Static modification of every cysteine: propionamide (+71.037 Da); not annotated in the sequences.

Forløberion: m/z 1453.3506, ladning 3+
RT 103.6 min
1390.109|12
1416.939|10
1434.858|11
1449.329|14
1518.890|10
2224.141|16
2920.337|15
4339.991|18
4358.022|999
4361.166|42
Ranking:
- SIDSNPYDTDKMAAEFIQQFNNQAFSVGQQLVFSFNEK, probability 0.60
Observed mass: 4357.030 Da
Peaks accounted for: 4358.022 p

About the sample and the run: The sample was obtained from Homo sapiens. The sample: material: cerebral cortex; clinical group: Alzheimer disease; extract: sarkosyl-insoluble fraction. For digestion, trypsin was used. The experiment used timsTOF Pro as its mass spectrometer.